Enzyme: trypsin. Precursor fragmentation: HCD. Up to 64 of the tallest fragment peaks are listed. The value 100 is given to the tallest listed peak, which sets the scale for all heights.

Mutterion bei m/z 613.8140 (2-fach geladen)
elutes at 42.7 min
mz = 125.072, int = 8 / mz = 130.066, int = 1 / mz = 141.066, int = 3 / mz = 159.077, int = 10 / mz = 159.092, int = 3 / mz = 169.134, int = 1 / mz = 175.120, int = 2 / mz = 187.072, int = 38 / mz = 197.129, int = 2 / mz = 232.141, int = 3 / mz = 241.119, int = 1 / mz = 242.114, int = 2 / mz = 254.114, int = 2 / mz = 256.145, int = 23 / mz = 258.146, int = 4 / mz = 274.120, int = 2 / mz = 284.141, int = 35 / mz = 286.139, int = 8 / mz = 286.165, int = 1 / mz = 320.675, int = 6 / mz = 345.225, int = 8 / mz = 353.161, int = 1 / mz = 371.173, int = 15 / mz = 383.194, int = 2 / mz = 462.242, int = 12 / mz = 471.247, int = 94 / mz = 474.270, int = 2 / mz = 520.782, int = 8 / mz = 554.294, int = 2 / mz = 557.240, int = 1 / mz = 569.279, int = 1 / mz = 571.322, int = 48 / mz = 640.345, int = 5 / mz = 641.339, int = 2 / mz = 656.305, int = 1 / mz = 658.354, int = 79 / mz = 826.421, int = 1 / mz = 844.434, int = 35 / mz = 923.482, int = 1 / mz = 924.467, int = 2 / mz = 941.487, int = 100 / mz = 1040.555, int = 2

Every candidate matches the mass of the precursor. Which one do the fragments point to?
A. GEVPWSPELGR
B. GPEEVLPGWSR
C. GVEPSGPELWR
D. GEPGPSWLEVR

A, that is, GEVPWSPELGR. Tally of matched b and y ions: 17 for A, 1 for B, 6 for C and 4 for D.

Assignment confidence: 0.99
Peak labels: 159.077 = a2, 159.092 = immonium W, 169.134 = internal VP-CO, 175.120 = y1, 187.072 = b2, 197.129 = internal VP, 232.141 = y2, 256.145 = internal PW-CO, 258.146 = a3, 274.120 = internal WS, 284.141 = internal PW, 286.139 = b3, 286.165 = y5 2+, 320.675 = y6-H2O 2+, 345.225 = y3, 353.161 = internal PWS-H2O, 371.173 = internal PWS, 383.194 = b4, 462.242 = y8-H2O 2+, 471.247 = y8 2+, 474.270 = y4, 520.782 = y9 2+, 554.294 = y5-NH3, 569.279 = b5, 571.322 = y5, 640.345 = y6-H2O, 656.305 = b6, 658.354 = y6, 826.421 = y7-H2O, 844.434 = y7, 923.482 = y8-H2O, 924.467 = y8-NH3, 941.487 = y8, 1040.555 = y9